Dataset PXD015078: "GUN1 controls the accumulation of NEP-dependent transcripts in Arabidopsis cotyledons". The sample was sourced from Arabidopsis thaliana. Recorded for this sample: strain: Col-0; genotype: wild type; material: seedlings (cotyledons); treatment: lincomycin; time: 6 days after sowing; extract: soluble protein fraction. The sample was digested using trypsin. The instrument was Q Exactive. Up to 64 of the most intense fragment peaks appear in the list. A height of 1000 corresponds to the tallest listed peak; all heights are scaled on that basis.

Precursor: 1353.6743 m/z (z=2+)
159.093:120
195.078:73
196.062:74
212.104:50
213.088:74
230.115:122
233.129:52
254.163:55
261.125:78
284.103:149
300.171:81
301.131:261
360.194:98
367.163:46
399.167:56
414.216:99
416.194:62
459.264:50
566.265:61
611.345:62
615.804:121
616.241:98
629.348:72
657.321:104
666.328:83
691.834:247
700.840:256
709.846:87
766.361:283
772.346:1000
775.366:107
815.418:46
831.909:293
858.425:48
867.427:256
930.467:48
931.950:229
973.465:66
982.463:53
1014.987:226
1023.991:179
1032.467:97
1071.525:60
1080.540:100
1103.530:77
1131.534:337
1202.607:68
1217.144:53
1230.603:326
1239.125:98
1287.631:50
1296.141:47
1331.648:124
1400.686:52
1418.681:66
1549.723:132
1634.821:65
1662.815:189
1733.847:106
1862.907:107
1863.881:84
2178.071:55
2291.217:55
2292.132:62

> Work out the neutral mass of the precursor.
Computed: 2705.334 Da. Method: (m/z − 1.00728) × 2.

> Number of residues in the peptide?
Peptide length = 24 residues.

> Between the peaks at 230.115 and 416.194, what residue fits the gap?
With a residue mass of 186.079, tryptophan (W) matches the gap of 186.079.

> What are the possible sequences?
RPASNMDPYVVTSMIAETTLLWNP
Probability: 99%

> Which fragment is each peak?
772.346 b7
1131.534 b10
1230.603 b11
831.909 b15++
766.361 b14-H2O++
301.131 internal WN
700.840 b13-H2O++
867.427 b16++
931.950 b17++
1662.815 b15
1023.991 b19-H2O++
1549.723 b14
1331.648 b12
230.115 y2
159.093 immonium W
1862.907 b17
775.366 b14++
1733.847 b16
657.321 b6
1080.540 b20-H2O++
414.216 internal LWN
360.194 internal PYV
1239.125 b22++
616.241 internal PASNMD
1032.467 b9
709.846 b13++
666.328 b12++
300.171 internal LW
261.125 internal PY
213.088 y2-NH3
1202.607 a11
1418.681 b13
973.465 b18-H2O++
1634.821 a15
416.194 y3
399.167 y3-NH3
2178.071 b20
254.163 b2
233.129 internal PY-CO
212.104 y2-H2O
459.264 internal PYVV
1287.631 b23-NH3++
858.425 b16-H2O++
1296.141 b23++

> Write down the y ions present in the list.
y2 and y3.